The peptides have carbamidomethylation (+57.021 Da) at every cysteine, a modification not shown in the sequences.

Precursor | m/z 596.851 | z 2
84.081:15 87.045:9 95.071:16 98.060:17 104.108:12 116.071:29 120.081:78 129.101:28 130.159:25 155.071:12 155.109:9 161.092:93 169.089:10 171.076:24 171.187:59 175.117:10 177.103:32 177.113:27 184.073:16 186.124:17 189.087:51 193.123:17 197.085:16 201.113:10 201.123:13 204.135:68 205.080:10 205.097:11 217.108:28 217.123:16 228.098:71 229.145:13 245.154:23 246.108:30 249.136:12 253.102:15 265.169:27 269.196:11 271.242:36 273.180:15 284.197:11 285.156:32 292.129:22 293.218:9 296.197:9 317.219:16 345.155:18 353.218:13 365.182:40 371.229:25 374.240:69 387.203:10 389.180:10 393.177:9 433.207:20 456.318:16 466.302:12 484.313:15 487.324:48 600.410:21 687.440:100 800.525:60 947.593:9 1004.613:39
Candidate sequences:
#1 TSGFLSLLGIGK [very high]
Chemical formula: C55H93N13O16; Share of listed intensity explained: 60%; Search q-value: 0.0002; Precursor neutral mass: 1191.687 Da; Residues the ladder does not order: T1-S2, G11-K12
Identified fragments:
84.081 15 imm. K-NH3
87.045 9 ?
95.071 16 ?
98.060 17 ?
104.108 12 ?
116.071 29 ?
120.081 78 imm. F
129.101 28 y1-H2O
130.159 25 ?
155.071 12 ?
155.109 9 ?
161.092 93 a2
169.089 10 ?
171.076 24 b2-H2O
171.187 59 ?
175.117 10 ?
177.103 32 internal GF-CO
177.113 27 ?
184.073 16 ?
186.124 17 y2-H2O
189.087 51 b2
193.123 17 ?
197.085 16 ?
201.113 10 ?
201.123 13 internal LS
204.135 68 y2
205.080 10 ?
205.097 11 internal GF
217.108 28 ?
217.123 16 ?
228.098 71 b3-H2O
229.145 13 ?
245.154 23 ?
246.108 30 b3
249.136 12 ?
253.102 15 ?
265.169 27 ?
269.196 11 ?
271.242 36 ?
273.180 15 ?
284.197 11 internal LLG
285.156 32 ?
292.129 22 internal SGF
293.218 9 ?
296.197 9 ?
317.219 16 y3
345.155 18 ?
353.218 13 ?
365.182 40 a4
371.229 25 internal SLLG
374.240 69 y4
387.203 10 ?
389.180 10 ?
393.177 9 b4
433.207 20 ?
456.318 16 ?
466.302 12 ?
484.313 15 ?
487.324 48 y5
600.410 21 y6
687.440 100 y7
800.525 60 y8
947.593 9 y9
1004.613 39 y10

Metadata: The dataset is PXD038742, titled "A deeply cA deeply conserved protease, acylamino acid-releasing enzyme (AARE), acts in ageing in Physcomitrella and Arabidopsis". Protonema extracts; anti-GFP (GFP-Trap) immunoprecipitation of Citrine-tagged AARE; SDS-PAGE band excision or on-bead trypsin digestion, C18 StageTips; nanoLC-MS/MS on Orbitrap Q Exactive Plus; Mascot and MaxQuant label-free quantification. Recorded for this sample: organism: Physcomitrella patens. Peptides were produced with trypsin as the protease.